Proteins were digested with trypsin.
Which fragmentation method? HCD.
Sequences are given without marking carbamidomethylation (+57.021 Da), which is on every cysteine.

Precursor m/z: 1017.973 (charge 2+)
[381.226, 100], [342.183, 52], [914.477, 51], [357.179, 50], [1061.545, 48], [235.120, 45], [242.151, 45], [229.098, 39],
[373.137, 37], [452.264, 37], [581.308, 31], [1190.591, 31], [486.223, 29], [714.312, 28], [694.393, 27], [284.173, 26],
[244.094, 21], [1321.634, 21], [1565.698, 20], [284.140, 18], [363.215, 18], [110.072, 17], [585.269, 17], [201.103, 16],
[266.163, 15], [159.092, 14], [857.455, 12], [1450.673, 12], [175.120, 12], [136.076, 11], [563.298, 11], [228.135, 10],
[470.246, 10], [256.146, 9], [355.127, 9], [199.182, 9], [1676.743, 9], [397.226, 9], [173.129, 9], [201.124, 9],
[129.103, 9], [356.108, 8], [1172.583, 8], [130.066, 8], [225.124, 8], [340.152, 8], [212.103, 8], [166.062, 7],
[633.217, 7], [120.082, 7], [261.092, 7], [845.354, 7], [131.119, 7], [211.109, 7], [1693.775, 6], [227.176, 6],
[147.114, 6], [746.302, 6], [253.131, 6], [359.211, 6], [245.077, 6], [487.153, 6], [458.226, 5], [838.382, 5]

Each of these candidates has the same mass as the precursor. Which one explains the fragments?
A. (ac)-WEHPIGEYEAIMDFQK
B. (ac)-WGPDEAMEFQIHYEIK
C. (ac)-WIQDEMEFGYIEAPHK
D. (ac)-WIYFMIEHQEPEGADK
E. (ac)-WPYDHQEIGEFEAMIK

Answer: C
Compare the matched b and y ions: 2 for A, 2 for B, 20 for C, 4 for D and 2 for E.

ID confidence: firm, 99%
Peaks accounted for: immonium H (110.072); immonium F (120.082); y1-18 (129.103); immonium Y (136.076); y1 (147.114); immonium W (159.092); a1 (201.103); b1 (229.098); int(PH) (235.120); int(IQ) (242.151); int(QD) (244.094); int(DE) (245.077); int(EM) (261.092); y2-18 (266.163); y2 (284.173); b2 (342.183); int(QDE-18) (355.127); int(IQD) (357.179); y3-18 (363.215); int(QDE) (373.137); y3 (381.226); y4 (452.264); b3 (470.246); int(IQDE) (486.223); y5-18 (563.298); y5 (581.308); b4 (585.269); y6 (694.393); b5 (714.312); y14-18^2 (838.382); b6 (845.354); y7 (857.455); y8 (914.477); y9 (1061.545); y10-18 (1172.583); y10 (1190.591); y11 (1321.634); y12 (1450.673); y13 (1565.698); y14-17 (1676.743); y14 (1693.775)